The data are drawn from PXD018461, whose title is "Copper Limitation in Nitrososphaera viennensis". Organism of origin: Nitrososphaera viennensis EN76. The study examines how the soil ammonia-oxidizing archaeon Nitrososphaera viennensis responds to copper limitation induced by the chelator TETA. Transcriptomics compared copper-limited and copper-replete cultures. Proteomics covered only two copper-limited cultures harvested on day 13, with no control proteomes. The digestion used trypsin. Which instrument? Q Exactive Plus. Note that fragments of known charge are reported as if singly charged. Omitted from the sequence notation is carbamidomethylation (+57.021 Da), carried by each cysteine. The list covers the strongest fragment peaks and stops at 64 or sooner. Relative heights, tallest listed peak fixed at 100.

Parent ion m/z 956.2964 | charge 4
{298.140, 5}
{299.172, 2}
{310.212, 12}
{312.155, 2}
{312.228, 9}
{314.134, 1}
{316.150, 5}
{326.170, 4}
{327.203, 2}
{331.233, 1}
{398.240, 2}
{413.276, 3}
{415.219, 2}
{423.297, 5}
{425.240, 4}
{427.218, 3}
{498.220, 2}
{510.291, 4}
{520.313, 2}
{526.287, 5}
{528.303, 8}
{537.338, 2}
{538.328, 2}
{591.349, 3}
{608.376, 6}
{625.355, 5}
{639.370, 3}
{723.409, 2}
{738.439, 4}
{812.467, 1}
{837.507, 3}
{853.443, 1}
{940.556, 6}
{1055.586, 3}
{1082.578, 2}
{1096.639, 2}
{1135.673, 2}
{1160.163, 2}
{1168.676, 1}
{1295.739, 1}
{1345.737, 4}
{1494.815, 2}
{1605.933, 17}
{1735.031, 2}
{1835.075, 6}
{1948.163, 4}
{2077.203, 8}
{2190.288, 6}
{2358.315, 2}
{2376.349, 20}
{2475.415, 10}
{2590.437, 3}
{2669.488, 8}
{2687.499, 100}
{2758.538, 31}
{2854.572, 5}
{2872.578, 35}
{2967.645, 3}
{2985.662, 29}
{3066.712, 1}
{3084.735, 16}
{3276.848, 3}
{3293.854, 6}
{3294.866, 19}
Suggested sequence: IVVTDPIVLNAPDVGEIEITKPINLIDKTHKDLAK, 99%
PTMs: none | Formula: C173H293N43O53 | Calculated mass: 3821.1554 Da | Intensity explained: 91% | Organism: Nitrososphaera viennensis | Measured neutral mass: 3821.156 Da | Stretches of unproven order: I1-V3, T20-K21, P22-L25, T29-D32, L33-K35
Explained peaks: 331.233 (y3); 812.467 (y7); 940.556 (y8); 1055.586 (y9); 1168.676 (y10); 1605.933 (y14); 1835.075 (y16); 1948.163 (y17); 2077.203 (y18); 2190.288 (y19); 1160.163 (y20 2+); 2376.349 (y21); 2475.415 (y22); 2590.437 (y23); 2687.499 (y24); 2758.538 (y25); 2872.578 (y26); 2985.662 (y27); 3084.735 (y28); 3294.866 (y30); 312.228 (b3); 413.276 (b4); 528.303 (b5); 625.355 (b6); 738.439 (b7); 837.507 (b8); 1135.673 (b11); 2669.488 (y24-H2O); 2854.572 (y26-H2O); 2967.645 (y27-H2O); 3066.712 (y28-H2O); 3276.848 (y30-H2O); 510.291 (b5-H2O); 298.140 (internal VTD-H2O); 299.172 (internal LNA); 310.212 (internal PIV); 312.155 (internal PDV); 314.134 (internal TDP); 316.150 (internal VTD); 326.170 (internal DPI); 327.203 (internal VLN); 398.240 (internal VLNA); 415.219 (internal VVTD); 423.297 (internal PIVL); 425.240 (internal DPIV); 427.218 (internal TDPI); 498.220 (internal PDVGE); 537.338 (internal PIVLN); 608.376 (internal PIVLNA)